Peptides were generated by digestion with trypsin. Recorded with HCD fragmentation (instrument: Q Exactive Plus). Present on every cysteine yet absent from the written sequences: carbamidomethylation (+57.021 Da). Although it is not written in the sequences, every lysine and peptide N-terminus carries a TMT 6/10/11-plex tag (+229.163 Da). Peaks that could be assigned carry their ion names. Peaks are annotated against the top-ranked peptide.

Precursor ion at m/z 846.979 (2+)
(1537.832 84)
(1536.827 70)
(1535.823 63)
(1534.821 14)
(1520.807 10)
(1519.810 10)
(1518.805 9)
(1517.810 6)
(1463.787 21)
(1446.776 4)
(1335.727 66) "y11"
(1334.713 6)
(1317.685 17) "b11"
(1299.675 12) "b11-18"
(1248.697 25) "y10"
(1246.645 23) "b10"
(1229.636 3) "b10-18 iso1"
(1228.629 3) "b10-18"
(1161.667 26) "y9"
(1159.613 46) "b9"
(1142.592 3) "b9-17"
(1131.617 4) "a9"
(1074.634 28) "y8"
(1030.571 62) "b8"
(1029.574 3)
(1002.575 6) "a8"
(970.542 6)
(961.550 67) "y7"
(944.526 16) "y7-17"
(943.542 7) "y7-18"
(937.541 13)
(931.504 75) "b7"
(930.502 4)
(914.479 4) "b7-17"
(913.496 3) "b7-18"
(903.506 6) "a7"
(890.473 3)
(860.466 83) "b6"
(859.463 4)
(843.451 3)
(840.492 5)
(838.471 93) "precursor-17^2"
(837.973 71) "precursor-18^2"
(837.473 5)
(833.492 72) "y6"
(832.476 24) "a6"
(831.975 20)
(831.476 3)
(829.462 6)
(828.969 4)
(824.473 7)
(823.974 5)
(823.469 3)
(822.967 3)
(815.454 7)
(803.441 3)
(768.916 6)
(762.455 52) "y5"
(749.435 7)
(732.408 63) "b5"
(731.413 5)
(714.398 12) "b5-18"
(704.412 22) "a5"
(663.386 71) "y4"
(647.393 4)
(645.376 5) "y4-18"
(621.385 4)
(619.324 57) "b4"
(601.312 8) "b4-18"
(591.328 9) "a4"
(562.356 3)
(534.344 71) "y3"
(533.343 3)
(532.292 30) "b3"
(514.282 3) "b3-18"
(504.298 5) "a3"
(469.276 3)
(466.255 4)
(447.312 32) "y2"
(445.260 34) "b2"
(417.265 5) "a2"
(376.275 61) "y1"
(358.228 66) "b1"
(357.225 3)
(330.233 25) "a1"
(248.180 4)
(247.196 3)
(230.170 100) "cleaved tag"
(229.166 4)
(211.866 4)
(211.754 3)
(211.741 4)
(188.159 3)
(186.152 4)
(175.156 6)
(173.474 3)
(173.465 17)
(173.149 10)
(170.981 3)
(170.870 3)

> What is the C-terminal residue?
Lysine, i.e. K.

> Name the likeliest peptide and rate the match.
#1 QSSSIQAVESAK (very high, 99%)

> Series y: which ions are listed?
y1, y2, y3, y4, y5, y6, y7, y8, y9, y10 and y11.